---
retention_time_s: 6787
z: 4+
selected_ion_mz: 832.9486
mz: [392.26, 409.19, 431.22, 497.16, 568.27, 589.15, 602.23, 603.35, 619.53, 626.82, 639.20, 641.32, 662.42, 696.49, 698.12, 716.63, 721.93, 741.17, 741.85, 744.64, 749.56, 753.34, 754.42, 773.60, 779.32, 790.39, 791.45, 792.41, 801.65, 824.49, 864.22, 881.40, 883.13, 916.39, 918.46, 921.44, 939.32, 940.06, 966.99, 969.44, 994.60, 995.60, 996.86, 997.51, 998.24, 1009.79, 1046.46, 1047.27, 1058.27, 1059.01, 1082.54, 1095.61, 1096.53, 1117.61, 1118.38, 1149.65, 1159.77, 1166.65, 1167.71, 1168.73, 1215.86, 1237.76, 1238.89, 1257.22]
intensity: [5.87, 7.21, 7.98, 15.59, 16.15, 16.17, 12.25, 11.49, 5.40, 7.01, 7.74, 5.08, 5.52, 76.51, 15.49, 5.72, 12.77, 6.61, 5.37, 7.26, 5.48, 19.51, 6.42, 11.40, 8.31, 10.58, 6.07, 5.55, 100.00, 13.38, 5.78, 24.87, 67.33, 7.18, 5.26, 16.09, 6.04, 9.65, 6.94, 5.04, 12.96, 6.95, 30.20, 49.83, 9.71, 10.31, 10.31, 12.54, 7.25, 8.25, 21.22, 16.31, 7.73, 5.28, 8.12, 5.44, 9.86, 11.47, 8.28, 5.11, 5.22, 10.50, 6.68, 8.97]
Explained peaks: 801.65 b11²⁺ | 696.49 b9²⁺ | 883.13 b12²⁺ | 997.51 b14²⁺ | 881.40 y7 | 1082.54 b16²⁺ | 753.34 y6 | 1095.61 y9 | 568.27 y4 | 921.44 y16²⁺ | 994.60 y8 | 1166.65 y10 | 1237.76 y11 | 1009.79 b24³⁺ | 1046.46 b15²⁺ or b25-H2O³⁺ | 1167.71 y10 13C | 431.22 y3 | 639.20 y5 | 1096.53 y9 13C | 995.60 y8 13C | 1238.89 y11 13C | 754.42 y6 13C | 1149.65 y10-NH3 | 619.53 y11²⁺ | 1117.61 b17²⁺
Rank 1: (tmt)-TK(tmt)EPGSFGEPLYLDVAATIQNAHQQR
ID confidence: 0.99
Formula: C142[13C]8H236N38[15N]2O45
Error: +1.1 ppm
Intensity explained: 60%
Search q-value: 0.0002

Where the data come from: Taxon: Paratrimastix pyriformis. Sample details: material: cells; tmt channels: differential centrifugation subcellular fractions (LOPIT). Digestion protease: trypsin. MS2 spectra: CID, acquired on Orbitrap Fusion. Fragment tolerance: 0.5 m/z.